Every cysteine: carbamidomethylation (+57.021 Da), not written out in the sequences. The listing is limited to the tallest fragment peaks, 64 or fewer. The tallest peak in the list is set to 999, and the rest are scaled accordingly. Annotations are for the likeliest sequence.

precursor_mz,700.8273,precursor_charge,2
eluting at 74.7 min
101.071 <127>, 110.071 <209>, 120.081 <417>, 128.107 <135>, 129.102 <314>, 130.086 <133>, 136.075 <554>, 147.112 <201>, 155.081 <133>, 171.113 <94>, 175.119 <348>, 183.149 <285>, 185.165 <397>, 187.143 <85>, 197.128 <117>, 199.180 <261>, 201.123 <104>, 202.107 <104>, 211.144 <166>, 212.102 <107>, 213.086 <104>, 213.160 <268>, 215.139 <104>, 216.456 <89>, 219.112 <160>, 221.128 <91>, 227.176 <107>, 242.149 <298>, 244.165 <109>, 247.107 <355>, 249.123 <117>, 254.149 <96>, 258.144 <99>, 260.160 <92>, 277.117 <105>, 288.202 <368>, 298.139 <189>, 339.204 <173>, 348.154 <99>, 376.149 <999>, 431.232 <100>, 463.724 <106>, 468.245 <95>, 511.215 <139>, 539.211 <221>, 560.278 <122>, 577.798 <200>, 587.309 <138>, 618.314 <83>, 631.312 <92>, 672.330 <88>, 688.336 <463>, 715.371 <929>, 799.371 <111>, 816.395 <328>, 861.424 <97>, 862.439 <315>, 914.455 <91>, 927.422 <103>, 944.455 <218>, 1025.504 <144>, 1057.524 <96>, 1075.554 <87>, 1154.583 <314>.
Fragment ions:
| m/z | ion |
|---|---|
| 175.12 | y1 |
| 288.20 | y2 |
| 618.31 | y6 |
| 715.37 | y7 |
| 862.44 | y8 |
| 1025.50 | y9 |
| 247.11 | b2 |
| 376.15 | b3 |
| 539.21 | b4 |
| 219.11 | a2 |
| 348.15 | a3 |
| 511.22 | a4 |
| 120.08 | immonium F |
| 136.08 | immonium Y |
Leading candidate: [Delta:H(2)C(2)]-YGEYFPGTGDLR
How sure: fairly high
Alternatives: none close
Mods: an acetaldehyde adduct on the N-terminus | Precursor mass error: -0.6 ppm | Share of listed intensity explained: 39% | Bonds covered: 7 of 11 | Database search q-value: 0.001 | Stretches of unproven order: Y1-G2, G7-D10

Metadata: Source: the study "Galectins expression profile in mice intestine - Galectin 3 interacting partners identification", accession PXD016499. The sample originates from Mus musculus. Experimental condition: strain: C57BL/6; material: jejunum enterocytes. Proteins were subjected to digestion with trypsin. Method used for fragmentation: HCD.